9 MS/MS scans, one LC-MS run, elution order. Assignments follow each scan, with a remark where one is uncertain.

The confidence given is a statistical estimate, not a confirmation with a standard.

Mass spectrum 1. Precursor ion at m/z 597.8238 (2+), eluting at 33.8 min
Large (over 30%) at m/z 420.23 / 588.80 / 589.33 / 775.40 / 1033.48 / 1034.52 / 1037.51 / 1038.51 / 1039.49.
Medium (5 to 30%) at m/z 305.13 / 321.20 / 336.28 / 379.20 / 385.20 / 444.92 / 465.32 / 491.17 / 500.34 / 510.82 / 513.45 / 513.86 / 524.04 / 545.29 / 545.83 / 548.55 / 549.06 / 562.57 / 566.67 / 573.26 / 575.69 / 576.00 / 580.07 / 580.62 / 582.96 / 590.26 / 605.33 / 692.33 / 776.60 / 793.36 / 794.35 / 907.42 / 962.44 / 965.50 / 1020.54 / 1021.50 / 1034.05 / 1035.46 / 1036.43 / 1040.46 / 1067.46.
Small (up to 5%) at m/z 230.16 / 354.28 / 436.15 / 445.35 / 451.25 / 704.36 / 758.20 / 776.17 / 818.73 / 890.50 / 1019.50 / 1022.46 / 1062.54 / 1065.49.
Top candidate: (+304.21)-DANSTNLR
Conf.: 0.99
Next best: none in contention
Error: +0.5 ppm; Measured neutral mass: 1193.633 Da
Fragment matches: 385.20 y3-NH3 | 420.23 b1 | 491.17 b2 | 573.26 y5-NH3 | 588.80 precursor-H2O^2 | 605.33 b3 | 692.33 b4 | 704.36 y6 | 775.40 y7 | 793.36 b5 | 890.50 b6-NH3 | 907.42 b6 | 1020.54 b7 | 1021.50 b7 iso1

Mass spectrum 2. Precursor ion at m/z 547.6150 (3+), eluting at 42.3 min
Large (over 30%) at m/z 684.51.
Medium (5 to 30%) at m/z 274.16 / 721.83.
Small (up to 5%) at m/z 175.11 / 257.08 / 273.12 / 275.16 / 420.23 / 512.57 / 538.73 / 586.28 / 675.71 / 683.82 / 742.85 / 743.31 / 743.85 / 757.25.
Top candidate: (+304.21)-DGAFTANDRDVR
Conf.: 0.90
Next best: none in contention
Error: -0.4 ppm; Measured neutral mass: 1639.823 Da
Fragment matches: 274.16 y2 | 684.51 b10^2

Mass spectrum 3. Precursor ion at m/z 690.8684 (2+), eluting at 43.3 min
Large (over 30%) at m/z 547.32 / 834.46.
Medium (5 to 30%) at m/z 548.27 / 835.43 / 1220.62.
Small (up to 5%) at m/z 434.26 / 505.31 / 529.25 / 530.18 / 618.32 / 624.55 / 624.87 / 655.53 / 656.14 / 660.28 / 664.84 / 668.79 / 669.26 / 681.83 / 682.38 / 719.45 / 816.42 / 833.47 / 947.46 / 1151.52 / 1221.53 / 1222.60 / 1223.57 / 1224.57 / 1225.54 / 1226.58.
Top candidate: (+304.21)-EALTDPSTSR
Conf.: 0.99
Next best: none in contention
Error: +0.4 ppm; Measured neutral mass: 1379.722 Da
Fragment matches: 434.26 b1 | 505.31 b2 | 529.25 y5-H2O | 547.32 y5 | 548.27 y5 iso1 | 618.32 b3 | 681.83 precursor-H2O^2 | 719.45 b4 | 816.42 b5-H2O | 834.46 b5 | 835.43 b5 iso1 | 947.46 y9

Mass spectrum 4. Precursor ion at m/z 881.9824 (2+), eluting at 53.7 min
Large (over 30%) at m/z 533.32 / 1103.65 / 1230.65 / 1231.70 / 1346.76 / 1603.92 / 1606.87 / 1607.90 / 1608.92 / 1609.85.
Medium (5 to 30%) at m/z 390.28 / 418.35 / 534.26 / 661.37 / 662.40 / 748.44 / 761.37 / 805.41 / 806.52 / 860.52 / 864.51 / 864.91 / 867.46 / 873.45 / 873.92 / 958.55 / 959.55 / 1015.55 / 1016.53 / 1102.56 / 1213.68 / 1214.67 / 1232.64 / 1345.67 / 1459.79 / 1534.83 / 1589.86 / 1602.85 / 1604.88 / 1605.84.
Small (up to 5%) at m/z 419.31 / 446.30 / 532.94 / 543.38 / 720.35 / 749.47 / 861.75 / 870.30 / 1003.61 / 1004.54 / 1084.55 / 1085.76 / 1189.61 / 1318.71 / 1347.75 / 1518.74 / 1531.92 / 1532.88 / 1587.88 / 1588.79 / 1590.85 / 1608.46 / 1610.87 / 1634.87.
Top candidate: (+304.21)-LDQSGPTVSQTVAR
Conf.: 0.99
Next best: none in contention
Error: -2.4 ppm; Measured neutral mass: 1761.950 Da
Fragment matches: 390.28 a1 | 418.35 b1 | 419.31 b1 iso1 | 446.30 y4 | 533.32 b2 | 534.26 b2 iso1 | 661.37 y6 or b3 | 720.35 a4 | 748.44 b4 | 749.47 b4 iso1 | 805.41 b5 | 806.52 b5 iso1 | 873.92 precursor-NH3^2 | 958.55 y9 | 1003.61 b7 | 1015.55 y10 | 1102.56 y11 or b8 | 1189.61 b9 | 1213.68 y12-NH3 | 1230.65 y12 | 1345.67 y13 | 1588.79 b13

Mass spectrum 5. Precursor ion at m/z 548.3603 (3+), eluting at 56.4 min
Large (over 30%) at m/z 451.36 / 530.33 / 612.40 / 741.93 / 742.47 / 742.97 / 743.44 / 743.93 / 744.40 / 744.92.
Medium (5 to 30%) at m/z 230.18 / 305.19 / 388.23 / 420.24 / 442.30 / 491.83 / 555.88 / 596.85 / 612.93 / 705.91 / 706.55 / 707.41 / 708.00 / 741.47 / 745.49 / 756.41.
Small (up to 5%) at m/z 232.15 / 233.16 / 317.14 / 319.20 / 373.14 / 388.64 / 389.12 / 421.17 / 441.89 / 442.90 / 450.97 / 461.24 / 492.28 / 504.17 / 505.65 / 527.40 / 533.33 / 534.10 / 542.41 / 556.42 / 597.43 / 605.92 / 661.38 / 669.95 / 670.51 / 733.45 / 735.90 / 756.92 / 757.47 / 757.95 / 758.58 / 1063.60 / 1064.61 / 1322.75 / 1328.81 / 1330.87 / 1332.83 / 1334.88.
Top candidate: (+304.21)-DLGAVK(+304.21)K(+304.21)
Conf.: 0.99
Next best: none in contention
Error: -0.5 ppm; Measured neutral mass: 1642.059 Da
Fragment matches: 420.24 b1 | 421.17 b1 iso1 | 442.30 y2^2 | 451.36 y1 | 491.83 y3^2 | 527.40 y4^2 | 533.33 b2 | 542.41 precursor-H2O^3 | 555.88 y5^2 | 596.85 b6^2 | 612.40 y6^2 | 661.38 b4 | 742.47 b5-H2O

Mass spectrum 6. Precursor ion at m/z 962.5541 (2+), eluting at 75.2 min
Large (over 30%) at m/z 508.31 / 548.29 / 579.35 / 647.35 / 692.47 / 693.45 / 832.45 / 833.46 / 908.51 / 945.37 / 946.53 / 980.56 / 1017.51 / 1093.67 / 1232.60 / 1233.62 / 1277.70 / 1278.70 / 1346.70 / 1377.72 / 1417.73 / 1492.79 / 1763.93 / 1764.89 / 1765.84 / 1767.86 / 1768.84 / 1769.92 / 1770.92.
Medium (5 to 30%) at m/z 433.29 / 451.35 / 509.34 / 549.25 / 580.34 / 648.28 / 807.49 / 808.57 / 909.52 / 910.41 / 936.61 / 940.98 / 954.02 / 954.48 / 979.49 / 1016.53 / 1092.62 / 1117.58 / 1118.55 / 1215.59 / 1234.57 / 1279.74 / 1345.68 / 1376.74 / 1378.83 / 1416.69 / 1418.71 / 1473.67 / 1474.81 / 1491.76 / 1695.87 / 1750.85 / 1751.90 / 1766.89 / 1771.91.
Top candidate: (+304.21)-QDVGQLATDLAGK(+304.21)
Conf.: 0.99
Next best: none in contention
Error: +0.7 ppm; Measured neutral mass: 1923.094 Da
Fragment matches: 433.29 b1 | 451.35 y1 | 508.31 y2 | 509.34 y2 iso1 | 548.29 b2 | 549.25 b2 iso1 | 579.35 y3 | 580.34 y3 iso1 | 647.35 b3 | 648.28 b3 iso1 | 692.47 y4 | 807.49 y5 | 808.57 y5 iso1 | 832.45 b5 | 908.51 y6 | 945.37 b6 | 946.53 b6 iso1 | 954.48 precursor-NH3^2 | 979.49 y7 | 1016.53 b7 | 1092.62 y8 | 1117.58 b8 | 1215.59 b9-NH3 | 1232.60 b9 | 1277.70 y10 | 1345.68 b10 | 1376.74 y11 | 1416.69 b11 | 1474.81 y12-NH3 | 1491.76 y12

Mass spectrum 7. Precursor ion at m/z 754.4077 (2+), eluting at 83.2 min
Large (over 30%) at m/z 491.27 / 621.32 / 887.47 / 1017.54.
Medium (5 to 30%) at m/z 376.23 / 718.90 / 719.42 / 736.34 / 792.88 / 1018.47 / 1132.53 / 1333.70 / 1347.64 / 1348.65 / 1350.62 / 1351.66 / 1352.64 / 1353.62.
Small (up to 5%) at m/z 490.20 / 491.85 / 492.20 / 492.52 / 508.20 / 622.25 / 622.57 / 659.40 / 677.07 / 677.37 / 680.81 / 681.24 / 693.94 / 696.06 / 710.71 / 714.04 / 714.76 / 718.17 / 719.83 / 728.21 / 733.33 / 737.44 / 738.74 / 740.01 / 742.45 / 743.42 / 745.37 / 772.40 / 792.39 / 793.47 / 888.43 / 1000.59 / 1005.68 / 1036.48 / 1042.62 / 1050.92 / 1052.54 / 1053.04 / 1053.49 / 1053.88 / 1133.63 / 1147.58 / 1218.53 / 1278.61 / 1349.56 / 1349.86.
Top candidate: (+304.21)-ADPALDLFADR
Conf.: 0.99
Next best: none in contention
Error: +0.4 ppm; Measured neutral mass: 1506.801 Da
Fragment matches: 376.23 b1 | 490.20 y4-H2O | 491.27 b2 | 508.20 y4 | 621.32 y5 | 622.25 y5 iso1 | 659.40 b4 | 719.42 y6-NH3 | 736.34 y6 | 737.44 y6 iso1 | 745.37 precursor-H2O^2 | 772.40 b5 | 887.47 b6 | 888.43 b6 iso1 | 1000.59 b7 | 1017.54 y9 | 1018.47 y9 iso1 | 1132.53 y10 | 1133.63 y10 iso1 | 1147.58 b8 | 1333.70 b10

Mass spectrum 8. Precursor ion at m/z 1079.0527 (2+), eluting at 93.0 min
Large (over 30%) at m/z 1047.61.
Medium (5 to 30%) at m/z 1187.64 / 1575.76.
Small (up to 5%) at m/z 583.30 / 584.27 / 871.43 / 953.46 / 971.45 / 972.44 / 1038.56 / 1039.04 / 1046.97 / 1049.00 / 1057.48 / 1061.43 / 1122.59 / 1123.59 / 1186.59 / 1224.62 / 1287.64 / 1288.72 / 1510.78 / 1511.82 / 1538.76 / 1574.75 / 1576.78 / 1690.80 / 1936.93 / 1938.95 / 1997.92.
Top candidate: (+304.21)-YDTWTPEQLVNLAM(+15.99)R
Conf.: 0.60
Next best: none in contention
Measured neutral mass: 2156.091 Da
Fragment matches: 583.30 b2 | 584.27 b2 iso1 | 953.46 b5-H2O | 971.45 b5 | 1186.59 y10

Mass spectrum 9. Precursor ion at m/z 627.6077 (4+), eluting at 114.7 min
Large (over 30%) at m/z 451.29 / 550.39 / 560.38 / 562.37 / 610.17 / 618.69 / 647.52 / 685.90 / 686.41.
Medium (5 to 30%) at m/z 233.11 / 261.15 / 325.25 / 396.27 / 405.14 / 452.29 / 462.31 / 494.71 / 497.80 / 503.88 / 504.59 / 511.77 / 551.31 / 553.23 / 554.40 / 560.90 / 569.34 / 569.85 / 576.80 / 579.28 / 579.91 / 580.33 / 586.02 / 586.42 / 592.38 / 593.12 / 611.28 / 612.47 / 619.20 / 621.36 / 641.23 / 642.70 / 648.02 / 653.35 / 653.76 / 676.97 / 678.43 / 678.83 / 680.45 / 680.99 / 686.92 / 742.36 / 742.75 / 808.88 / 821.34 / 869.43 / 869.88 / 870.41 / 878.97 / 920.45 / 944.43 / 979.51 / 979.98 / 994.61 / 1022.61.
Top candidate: (+304.21)-LAEFGTTIFAEMSALAVK(+304.21)
Conf.: 0.90
Next best: none in contention
Error: +0.6 ppm; Measured neutral mass: 2506.402 Da
Fragment matches: 451.29 y1 | 452.29 y1 iso1 | 550.39 y2 | 551.31 y2 iso1 | 576.80 y8^2 | 621.36 y3 | 676.97 y10-H2O^2 | 678.43 b10^2 | 685.90 y10^2 | 742.36 y11^2 | 979.51 b16^2

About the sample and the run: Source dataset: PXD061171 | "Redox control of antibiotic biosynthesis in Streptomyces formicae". Origin (species): Streptomyces formicae. Enzymatic digestion was performed using trypsin. Measured on Orbitrap Eclipse (CID). Fragment tolerance: 0.5 m/z.